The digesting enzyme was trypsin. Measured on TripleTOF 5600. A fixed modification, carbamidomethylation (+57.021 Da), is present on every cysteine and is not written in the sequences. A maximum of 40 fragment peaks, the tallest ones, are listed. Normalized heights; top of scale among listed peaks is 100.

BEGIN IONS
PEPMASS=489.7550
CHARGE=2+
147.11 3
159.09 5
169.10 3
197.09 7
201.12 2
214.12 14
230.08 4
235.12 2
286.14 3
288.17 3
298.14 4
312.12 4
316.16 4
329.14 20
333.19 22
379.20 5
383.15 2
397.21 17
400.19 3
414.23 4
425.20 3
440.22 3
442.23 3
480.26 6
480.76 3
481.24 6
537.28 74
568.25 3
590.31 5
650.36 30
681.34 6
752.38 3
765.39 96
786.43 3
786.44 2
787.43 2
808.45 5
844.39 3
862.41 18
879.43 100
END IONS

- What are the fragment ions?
  147.11: y1+ | 159.09: Imm-W | 197.09: b2-NH3+ | 214.12: b2+ | 230.08: int. ND | 312.12: b3-NH3+ | 316.16: y2-NH3+ | 329.14: b3+ | 333.19: y2+ | 414.23: a4+ | 440.22: y7++ | 442.23: b4+ | 480.26: y3+ | 481.24: precursor-NH3++ | 537.28: y4+ | 650.36: y5+ | 765.39: y6+ | 862.41: y7-NH3+ | 879.43: y7+

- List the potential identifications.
  VNDIGFWK - very high, 99%

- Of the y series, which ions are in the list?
  y1, y2, y3, y4, y5, y6 and y7.